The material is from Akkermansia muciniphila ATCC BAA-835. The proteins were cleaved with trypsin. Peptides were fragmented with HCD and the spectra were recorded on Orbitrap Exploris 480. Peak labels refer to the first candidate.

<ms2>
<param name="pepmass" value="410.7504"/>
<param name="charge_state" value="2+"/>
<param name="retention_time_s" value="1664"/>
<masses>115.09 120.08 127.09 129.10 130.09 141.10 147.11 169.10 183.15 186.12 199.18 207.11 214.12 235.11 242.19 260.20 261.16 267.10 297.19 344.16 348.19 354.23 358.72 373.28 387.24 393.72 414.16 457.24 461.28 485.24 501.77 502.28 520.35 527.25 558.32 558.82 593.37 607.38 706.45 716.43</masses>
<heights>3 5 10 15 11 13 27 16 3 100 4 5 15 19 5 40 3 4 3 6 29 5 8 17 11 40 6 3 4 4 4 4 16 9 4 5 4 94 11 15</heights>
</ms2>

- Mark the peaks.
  {"120.08": "imm F", "129.10": "y1-H2O", "130.09": "y1-NH3", "147.11": "y1", "186.12": "a2", "207.11": "internal SF-CO", "214.12": "b2", "235.11": "internal SF", "242.19": "y2-H2O", "260.20": "y2", "261.16": "internal FI", "348.19": "internal SFI", "373.28": "y3", "461.28": "internal SFIL", "520.35": "y4", "607.38": "y5", "706.45": "y6"}

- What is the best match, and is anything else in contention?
  NVSFILK (prob. 99%)

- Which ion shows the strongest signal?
  The ion observed at m/z 186.12 is a2. It represents the first 2 residues (NV), charge 1+, minus CO.

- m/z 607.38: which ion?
  The ion y5 gives the peak at m/z 607.38; it corresponds to the last 5 residues (SFILK), charge 1+.

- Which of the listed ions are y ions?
  y1, y2, y3, y4, y5 and y6.

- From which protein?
  Valine--tRNA ligase (valS, B2UMS7), residues 766 to 772.